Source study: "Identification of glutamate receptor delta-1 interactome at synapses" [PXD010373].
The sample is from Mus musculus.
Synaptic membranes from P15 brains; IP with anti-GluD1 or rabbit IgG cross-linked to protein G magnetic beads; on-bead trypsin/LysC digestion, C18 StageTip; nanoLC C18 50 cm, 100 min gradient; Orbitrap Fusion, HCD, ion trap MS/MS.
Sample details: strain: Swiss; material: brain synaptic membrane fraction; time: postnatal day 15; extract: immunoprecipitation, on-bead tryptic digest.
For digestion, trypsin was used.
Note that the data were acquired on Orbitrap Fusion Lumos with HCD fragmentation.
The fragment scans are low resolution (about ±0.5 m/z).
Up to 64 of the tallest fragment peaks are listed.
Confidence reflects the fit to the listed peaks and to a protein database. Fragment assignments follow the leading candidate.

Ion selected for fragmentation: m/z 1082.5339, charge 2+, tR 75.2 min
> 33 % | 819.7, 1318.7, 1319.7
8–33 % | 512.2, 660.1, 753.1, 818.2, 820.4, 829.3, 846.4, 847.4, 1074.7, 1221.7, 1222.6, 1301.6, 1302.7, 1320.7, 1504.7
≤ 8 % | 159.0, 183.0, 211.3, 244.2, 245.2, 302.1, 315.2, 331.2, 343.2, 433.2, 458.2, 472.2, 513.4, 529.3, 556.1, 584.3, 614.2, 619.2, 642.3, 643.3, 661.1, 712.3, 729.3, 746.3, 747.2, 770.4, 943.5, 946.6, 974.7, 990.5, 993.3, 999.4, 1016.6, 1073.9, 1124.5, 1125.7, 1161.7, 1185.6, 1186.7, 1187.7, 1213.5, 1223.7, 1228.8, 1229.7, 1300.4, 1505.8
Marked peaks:
244.2 y2 +PK
331.2 y3 +S
1124.5 y10
1221.7 y11 +P
1318.7 y12 +P
1504.7 y13 +W
753.1 y13++
343.2 b3 +QVD
472.2 b4 +E
529.3 b5 +G
846.4 b7 +MW
943.5 b8 +P
1301.6 y12-NH3
512.2 b5-NH3
642.3 b6-H2O
643.3 b6-NH3
829.3 b7-NH3
315.2 a3
660.1 b6 or y12++
818.2 a7 or y14++
159.0 imm(W)
513.4 b5-NH3 iso1
847.4 b7 iso1
1222.6 y11 iso1
1302.7 y12-NH3 iso1
1319.7 y12 iso1
1505.8 y13 iso1
Suggested sequence: QVDEGMWPPPNNLLNQSPK
Probability correct: 0.99
Could also be: none found
Calculated monoisotopic mass: 2163.0419 Da
Matched intensity: 62%
Bond coverage: 9 of 18
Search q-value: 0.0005
Observed mass: 2163.053 Da
Order taken from the database: Q1-D3, P10-Q16, P18-K19